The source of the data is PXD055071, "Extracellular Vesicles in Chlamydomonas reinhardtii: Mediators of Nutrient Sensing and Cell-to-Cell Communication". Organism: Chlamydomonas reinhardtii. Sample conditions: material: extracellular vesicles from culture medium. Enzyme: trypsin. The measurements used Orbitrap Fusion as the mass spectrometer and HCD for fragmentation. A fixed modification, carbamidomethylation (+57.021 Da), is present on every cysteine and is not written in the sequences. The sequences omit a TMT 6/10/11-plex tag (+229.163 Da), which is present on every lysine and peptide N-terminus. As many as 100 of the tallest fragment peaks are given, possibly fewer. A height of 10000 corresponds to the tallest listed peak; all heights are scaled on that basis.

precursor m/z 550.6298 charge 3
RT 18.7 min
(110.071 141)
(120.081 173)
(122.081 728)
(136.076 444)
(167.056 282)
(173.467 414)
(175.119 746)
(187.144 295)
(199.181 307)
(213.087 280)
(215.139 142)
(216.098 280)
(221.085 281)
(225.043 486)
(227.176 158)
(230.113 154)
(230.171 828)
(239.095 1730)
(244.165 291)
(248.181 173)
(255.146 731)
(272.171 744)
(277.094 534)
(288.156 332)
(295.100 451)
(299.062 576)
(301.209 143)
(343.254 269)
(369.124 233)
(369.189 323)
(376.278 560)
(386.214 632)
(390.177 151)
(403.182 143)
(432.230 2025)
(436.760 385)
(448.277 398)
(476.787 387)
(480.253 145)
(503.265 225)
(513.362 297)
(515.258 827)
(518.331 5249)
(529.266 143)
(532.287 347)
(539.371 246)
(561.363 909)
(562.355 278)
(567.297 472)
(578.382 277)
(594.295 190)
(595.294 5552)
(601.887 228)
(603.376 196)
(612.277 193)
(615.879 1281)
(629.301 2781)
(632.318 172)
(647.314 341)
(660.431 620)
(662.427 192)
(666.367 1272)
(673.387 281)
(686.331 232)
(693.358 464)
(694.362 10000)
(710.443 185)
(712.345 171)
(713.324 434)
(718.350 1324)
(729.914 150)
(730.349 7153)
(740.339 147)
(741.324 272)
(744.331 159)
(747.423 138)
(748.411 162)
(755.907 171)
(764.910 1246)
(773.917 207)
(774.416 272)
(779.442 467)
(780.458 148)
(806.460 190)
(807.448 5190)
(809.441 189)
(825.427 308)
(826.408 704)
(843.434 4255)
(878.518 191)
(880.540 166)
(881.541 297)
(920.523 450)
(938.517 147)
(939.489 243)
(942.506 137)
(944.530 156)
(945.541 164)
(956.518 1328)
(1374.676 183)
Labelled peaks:
| m/z | ion |
|---|---|
| 694.362 | b4 |
| 730.349 | y6 |
| 595.294 | b3 |
| 807.448 | b5 |
| 843.434 | y7 |
| 629.301 | y5 |
| 432.230 | b2 |
| 956.518 | y8 |
| 666.367 | a4 |
| 230.171 | tag ion |
| 515.258 | y4 |
| 175.119 | y1 |
| 272.171 | y2 |
| 255.146 | y2-17 |
| 826.408 | y7-17 |
| 386.214 | y3 |
| 567.297 | a3 |
| 920.523 | b6 |
| 136.076 | imm Y |
| 713.324 | y6-17 |
| 369.189 | y3-17 |
| 825.427 | y7-18 |
| 199.181 | internal II-28 |
| 187.144 | internal IT-28 |
| 216.098 | internal TN |
| 939.489 | y8-17 |
| 612.277 | y5-17 |
| 712.345 | y6-18 |
| 227.176 | internal II |
| 215.139 | internal IT |
Peptide call: SDYVIITNENPR
P(correct): 0.99
Chemical formula: C69[13C]4H117N18[15N]O24
Theoretical neutral mass: 1648.8623 Da
Mass error: +3.2 ppm
Protein: Mur ligase central domain-containing protein (CHLRE_12g519900v5, A0A2K3D404)
Position in protein: 630-641
Taxon: Chlamydomonas reinhardtii
Measured neutral mass: 1648.868 Da